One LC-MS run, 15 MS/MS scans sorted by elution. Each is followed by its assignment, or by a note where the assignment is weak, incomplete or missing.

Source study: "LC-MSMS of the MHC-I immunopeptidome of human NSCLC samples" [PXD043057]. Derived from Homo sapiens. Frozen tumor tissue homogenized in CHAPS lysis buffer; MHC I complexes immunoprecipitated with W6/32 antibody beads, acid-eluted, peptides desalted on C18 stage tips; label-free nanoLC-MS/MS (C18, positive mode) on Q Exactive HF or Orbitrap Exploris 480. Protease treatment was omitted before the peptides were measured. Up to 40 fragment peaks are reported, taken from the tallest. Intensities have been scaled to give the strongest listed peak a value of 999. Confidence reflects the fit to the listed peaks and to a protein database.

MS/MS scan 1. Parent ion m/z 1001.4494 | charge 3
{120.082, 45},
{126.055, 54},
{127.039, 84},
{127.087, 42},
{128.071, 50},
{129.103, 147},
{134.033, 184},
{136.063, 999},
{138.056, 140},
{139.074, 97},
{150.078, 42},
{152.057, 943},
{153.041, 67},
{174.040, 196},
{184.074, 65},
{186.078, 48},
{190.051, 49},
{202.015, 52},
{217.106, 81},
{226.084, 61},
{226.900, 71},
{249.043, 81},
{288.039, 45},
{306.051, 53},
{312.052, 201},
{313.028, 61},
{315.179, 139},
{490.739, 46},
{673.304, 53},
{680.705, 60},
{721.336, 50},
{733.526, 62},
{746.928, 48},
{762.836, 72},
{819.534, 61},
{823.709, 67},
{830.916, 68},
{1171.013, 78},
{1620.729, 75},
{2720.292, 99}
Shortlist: none found

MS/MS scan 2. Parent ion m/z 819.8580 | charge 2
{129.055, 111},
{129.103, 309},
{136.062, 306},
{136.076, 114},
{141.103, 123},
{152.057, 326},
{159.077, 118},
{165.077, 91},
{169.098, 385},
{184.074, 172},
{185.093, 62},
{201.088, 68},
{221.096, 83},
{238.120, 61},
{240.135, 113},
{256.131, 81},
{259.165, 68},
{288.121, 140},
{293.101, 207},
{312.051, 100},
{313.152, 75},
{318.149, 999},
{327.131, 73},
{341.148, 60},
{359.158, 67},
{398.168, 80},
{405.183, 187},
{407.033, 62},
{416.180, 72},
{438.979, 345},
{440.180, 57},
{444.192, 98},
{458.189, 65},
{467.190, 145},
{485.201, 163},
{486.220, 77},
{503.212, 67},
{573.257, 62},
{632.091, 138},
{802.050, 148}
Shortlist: none found

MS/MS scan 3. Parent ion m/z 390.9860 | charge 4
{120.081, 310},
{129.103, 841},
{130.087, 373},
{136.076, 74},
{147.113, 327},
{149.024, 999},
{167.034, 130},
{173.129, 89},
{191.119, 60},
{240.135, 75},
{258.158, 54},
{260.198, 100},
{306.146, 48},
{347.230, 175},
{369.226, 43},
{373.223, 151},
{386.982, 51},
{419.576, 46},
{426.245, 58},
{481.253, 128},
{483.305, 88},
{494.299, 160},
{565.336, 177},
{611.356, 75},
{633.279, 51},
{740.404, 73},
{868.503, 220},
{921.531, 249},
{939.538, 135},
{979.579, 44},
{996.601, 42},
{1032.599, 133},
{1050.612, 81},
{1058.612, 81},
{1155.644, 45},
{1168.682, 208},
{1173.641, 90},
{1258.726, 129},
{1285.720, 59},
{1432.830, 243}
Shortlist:
  KTRPKQEKAFSLK [99%]
Error: +0.1 ppm
Explained intensity: 52%
Order not shown by the fragments: T2-P4, K5-E7
Annotation:
{120.081, 310} [Imm-F],
{129.103, 841} [y1-H2O],
{130.087, 373} [y1-NH3],
{136.076, 74} [unknown],
{147.113, 327} [y1],
{149.024, 999} [unknown],
{167.034, 130} [unknown],
{173.129, 89} [unknown],
{191.119, 60} [unknown],
{240.135, 75} [unknown],
{258.158, 54} [unknown],
{260.198, 100} [y2],
{306.146, 48} [int(AFS)],
{347.230, 175} [y3],
{369.226, 43} [b3-NH3],
{373.223, 151} [unknown],
{386.982, 51} [unknown],
{419.576, 46} [unknown],
{426.245, 58} [b7-NH3++],
{481.253, 128} [unknown],
{483.305, 88} [b4],
{494.299, 160} [y4],
{565.336, 177} [y5],
{611.356, 75} [int(PKQEK)],
{633.279, 51} [unknown],
{740.404, 73} [unknown],
{868.503, 220} [b7],
{921.531, 249} [unknown],
{939.538, 135} [unknown],
{979.579, 44} [b8-NH3],
{996.601, 42} [b8],
{1032.599, 133} [unknown],
{1050.612, 81} [b9-NH3],
{1058.612, 81} [unknown],
{1155.644, 45} [unknown],
{1168.682, 208} [unknown],
{1173.641, 90} [unknown],
{1258.726, 129} [unknown],
{1285.720, 59} [unknown],
{1432.830, 243} [y12]

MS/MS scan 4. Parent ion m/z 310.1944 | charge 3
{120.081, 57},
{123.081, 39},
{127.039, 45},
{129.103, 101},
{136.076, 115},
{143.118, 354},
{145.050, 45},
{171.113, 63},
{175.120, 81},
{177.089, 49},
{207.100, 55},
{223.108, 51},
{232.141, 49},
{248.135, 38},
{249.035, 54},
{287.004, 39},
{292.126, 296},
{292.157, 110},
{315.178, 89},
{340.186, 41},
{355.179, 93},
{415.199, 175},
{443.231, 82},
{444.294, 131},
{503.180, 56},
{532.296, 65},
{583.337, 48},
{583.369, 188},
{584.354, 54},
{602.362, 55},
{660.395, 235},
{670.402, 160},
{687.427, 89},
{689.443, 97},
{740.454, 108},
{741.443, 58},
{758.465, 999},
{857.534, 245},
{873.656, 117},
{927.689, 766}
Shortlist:
  AVASRVLGR [99%]
Error: -0.0 ppm
Explained intensity: 48%
Order not shown by the fragments: S4-R5
Annotation:
{120.081, 57} [unknown],
{123.081, 39} [unknown],
{127.039, 45} [unknown],
{129.103, 101} [unknown],
{136.076, 115} [unknown],
{143.118, 354} [a2],
{145.050, 45} [unknown],
{171.113, 63} [b2],
{175.120, 81} [y1],
{177.089, 49} [unknown],
{207.100, 55} [unknown],
{223.108, 51} [unknown],
{232.141, 49} [y2],
{248.135, 38} [unknown],
{249.035, 54} [unknown],
{287.004, 39} [unknown],
{292.126, 296} [unknown],
{292.157, 110} [unknown],
{315.178, 89} [int(ASR)],
{340.186, 41} [unknown],
{355.179, 93} [unknown],
{415.199, 175} [unknown],
{443.231, 82} [unknown],
{444.294, 131} [y4],
{503.180, 56} [unknown],
{532.296, 65} [unknown],
{583.337, 48} [unknown],
{583.369, 188} [y5-NH3],
{584.354, 54} [b6],
{602.362, 55} [unknown],
{660.395, 235} [unknown],
{670.402, 160} [y6-NH3],
{687.427, 89} [y6],
{689.443, 97} [unknown],
{740.454, 108} [y7-H2O],
{741.443, 58} [y7-NH3],
{758.465, 999} [y7],
{857.534, 245} [y8],
{873.656, 117} [unknown],
{927.689, 766} [unknown]

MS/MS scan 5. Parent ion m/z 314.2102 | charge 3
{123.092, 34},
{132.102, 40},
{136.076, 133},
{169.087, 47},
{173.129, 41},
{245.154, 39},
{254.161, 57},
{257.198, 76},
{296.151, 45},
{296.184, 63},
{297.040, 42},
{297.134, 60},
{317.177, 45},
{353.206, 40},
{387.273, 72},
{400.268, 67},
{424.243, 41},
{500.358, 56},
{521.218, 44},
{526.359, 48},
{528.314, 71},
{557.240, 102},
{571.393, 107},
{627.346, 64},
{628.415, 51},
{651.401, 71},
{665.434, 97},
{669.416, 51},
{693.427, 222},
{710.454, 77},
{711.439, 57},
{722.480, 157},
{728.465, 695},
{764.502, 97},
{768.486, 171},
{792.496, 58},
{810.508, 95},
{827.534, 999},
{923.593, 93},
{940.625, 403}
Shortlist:
  RRGAIRVL [99%]
Error: -0.3 ppm
Explained intensity: 17%
Order not shown by the fragments: none
Annotation:
{123.092, 34} [unknown],
{132.102, 40} [y1],
{136.076, 133} [unknown],
{169.087, 47} [unknown],
{173.129, 41} [unknown],
{245.154, 39} [unknown],
{254.161, 57} [unknown],
{257.198, 76} [unknown],
{296.151, 45} [unknown],
{296.184, 63} [b2-NH3],
{297.040, 42} [unknown],
{297.134, 60} [unknown],
{317.177, 45} [unknown],
{353.206, 40} [b3-NH3],
{387.273, 72} [y3],
{400.268, 67} [unknown],
{424.243, 41} [b4-NH3],
{500.358, 56} [y4],
{521.218, 44} [unknown],
{526.359, 48} [unknown],
{528.314, 71} [unknown],
{557.240, 102} [unknown],
{571.393, 107} [y5],
{627.346, 64} [unknown],
{628.415, 51} [y6],
{651.401, 71} [unknown],
{665.434, 97} [unknown],
{669.416, 51} [unknown],
{693.427, 222} [b6-NH3],
{710.454, 77} [b6],
{711.439, 57} [unknown],
{722.480, 157} [unknown],
{728.465, 695} [unknown],
{764.502, 97} [unknown],
{768.486, 171} [unknown],
{792.496, 58} [b7-NH3],
{810.508, 95} [unknown],
{827.534, 999} [unknown],
{923.593, 93} [unknown],
{940.625, 403} [unknown]

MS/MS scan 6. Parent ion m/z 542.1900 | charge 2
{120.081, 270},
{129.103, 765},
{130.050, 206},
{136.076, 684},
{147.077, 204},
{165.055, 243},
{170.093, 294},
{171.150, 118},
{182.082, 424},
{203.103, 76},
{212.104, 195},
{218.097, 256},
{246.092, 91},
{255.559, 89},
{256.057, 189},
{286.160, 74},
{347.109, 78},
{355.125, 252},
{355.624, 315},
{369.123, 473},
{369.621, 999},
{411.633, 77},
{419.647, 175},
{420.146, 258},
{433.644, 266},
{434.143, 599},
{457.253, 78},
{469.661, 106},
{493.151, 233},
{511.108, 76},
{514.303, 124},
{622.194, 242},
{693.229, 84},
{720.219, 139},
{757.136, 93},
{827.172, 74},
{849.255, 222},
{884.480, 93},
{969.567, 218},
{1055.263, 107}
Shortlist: no peptide assigned

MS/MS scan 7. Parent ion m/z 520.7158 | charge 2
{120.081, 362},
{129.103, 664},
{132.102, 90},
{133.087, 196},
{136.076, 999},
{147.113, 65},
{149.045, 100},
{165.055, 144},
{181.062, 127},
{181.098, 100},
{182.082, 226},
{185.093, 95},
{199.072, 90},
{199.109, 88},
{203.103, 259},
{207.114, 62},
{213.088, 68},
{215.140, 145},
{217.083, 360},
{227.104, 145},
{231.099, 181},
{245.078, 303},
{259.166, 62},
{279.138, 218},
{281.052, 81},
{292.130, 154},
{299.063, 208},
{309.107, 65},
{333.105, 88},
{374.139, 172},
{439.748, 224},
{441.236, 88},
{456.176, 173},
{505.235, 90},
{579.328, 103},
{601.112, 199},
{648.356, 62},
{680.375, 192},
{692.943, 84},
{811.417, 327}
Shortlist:
  DEYQPEM[Oxidation]L [65%]
Annotation:
{120.081, 362} [unknown],
{129.103, 664} [unknown],
{132.102, 90} [y1],
{133.087, 196} [unknown],
{136.076, 999} [Imm-Y],
{147.113, 65} [unknown],
{149.045, 100} [unknown],
{165.055, 144} [unknown],
{181.062, 127} [unknown],
{181.098, 100} [unknown],
{182.082, 226} [unknown],
{185.093, 95} [unknown],
{199.072, 90} [unknown],
{199.109, 88} [unknown],
{203.103, 259} [unknown],
{207.114, 62} [unknown],
{213.088, 68} [unknown],
{215.140, 145} [y2-CH4SO],
{217.083, 360} [a2],
{227.104, 145} [unknown],
{231.099, 181} [unknown],
{245.078, 303} [b2],
{259.166, 62} [unknown],
{279.138, 218} [y2],
{281.052, 81} [unknown],
{292.130, 154} [unknown],
{299.063, 208} [unknown],
{309.107, 65} [unknown],
{333.105, 88} [unknown],
{374.139, 172} [int(PEM[Oxidation])],
{439.748, 224} [unknown],
{441.236, 88} [y4-CH4SO],
{456.176, 173} [unknown],
{505.235, 90} [y4],
{579.328, 103} [unknown],
{601.112, 199} [unknown],
{648.356, 62} [unknown],
{680.375, 192} [unknown],
{692.943, 84} [unknown],
{811.417, 327} [unknown]

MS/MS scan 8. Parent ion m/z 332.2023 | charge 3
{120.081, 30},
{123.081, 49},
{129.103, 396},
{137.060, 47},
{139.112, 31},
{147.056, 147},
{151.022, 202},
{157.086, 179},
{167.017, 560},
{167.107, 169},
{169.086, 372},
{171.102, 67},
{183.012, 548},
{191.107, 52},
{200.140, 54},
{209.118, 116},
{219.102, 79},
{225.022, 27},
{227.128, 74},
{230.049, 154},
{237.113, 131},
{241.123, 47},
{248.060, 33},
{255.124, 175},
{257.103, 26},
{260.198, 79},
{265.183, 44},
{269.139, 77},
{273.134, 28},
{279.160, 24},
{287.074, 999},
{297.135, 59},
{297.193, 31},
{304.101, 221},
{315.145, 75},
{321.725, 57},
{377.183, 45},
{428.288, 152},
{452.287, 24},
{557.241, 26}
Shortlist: not identified

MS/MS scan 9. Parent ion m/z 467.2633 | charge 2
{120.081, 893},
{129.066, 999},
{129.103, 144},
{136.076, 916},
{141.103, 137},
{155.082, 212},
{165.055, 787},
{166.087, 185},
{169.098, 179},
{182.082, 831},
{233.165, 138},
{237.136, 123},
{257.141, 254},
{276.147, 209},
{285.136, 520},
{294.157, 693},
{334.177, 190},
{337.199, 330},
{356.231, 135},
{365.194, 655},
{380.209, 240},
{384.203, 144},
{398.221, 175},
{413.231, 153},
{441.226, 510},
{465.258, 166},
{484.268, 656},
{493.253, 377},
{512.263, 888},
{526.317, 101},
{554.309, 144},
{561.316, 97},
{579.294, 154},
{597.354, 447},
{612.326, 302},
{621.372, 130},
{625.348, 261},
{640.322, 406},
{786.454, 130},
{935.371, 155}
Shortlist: no reliable match

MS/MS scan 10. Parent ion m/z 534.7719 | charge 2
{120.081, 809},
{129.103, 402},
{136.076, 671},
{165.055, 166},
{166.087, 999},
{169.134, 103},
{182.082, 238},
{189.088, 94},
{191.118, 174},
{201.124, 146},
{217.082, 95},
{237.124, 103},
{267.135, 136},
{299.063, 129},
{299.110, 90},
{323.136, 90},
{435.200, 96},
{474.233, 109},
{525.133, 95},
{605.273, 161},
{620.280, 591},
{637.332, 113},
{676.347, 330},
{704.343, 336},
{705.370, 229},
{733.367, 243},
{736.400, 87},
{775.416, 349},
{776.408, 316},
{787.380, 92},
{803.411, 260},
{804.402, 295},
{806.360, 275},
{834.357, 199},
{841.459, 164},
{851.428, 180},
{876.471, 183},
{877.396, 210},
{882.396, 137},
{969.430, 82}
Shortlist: unidentified

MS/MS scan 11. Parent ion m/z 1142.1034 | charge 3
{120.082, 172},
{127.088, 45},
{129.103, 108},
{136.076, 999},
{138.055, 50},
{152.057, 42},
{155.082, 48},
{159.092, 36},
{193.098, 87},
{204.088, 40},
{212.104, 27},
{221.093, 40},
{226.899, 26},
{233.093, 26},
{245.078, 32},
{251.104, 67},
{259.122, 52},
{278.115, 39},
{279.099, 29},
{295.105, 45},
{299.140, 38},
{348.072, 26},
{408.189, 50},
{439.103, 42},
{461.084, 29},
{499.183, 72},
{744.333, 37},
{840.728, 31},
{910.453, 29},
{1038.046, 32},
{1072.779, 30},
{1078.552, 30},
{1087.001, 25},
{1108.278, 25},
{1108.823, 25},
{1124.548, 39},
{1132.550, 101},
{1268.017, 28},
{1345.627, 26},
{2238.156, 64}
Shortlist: unknown

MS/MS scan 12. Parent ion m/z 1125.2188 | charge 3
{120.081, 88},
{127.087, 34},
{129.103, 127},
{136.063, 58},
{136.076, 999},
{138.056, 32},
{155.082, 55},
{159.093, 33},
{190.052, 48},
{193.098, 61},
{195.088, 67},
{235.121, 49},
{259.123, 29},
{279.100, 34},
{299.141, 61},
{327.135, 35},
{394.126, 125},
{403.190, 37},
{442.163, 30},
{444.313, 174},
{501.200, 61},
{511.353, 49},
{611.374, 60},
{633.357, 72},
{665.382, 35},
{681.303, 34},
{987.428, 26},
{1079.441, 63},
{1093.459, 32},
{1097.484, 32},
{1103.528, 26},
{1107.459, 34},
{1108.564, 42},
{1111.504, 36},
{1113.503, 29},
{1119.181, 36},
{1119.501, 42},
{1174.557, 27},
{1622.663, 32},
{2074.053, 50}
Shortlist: no confident match

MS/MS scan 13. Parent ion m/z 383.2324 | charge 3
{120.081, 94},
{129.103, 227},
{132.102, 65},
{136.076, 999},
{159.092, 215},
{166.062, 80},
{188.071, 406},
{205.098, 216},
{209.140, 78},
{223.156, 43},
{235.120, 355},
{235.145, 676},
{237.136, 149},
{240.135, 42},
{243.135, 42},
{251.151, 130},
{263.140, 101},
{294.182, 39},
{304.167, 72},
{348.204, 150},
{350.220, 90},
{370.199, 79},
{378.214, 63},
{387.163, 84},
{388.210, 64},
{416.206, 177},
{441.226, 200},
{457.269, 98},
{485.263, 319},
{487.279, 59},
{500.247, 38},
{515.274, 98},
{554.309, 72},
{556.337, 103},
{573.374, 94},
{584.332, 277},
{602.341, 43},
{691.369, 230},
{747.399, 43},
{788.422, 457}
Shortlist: unassigned

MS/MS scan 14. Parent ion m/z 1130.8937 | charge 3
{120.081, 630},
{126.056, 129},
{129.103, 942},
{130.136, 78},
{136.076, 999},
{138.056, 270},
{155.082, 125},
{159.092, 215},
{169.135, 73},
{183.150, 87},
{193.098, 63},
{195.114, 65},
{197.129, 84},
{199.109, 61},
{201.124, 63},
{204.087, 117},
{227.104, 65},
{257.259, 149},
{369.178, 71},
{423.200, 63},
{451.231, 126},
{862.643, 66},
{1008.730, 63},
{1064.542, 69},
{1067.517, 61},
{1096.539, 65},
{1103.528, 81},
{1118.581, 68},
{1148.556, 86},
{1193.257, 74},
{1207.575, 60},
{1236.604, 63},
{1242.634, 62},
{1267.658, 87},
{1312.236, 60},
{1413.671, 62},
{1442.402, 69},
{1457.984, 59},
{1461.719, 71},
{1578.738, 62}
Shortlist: not identified

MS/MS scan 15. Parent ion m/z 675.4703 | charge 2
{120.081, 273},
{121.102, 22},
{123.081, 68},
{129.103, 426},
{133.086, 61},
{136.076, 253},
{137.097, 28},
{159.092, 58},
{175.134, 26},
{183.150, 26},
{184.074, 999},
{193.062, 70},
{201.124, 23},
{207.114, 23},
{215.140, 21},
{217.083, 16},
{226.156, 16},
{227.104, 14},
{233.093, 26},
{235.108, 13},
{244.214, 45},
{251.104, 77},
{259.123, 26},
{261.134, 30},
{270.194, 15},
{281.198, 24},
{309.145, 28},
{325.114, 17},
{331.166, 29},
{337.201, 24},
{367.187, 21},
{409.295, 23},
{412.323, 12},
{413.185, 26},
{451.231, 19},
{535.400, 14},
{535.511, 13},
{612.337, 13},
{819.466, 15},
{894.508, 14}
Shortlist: no reliable match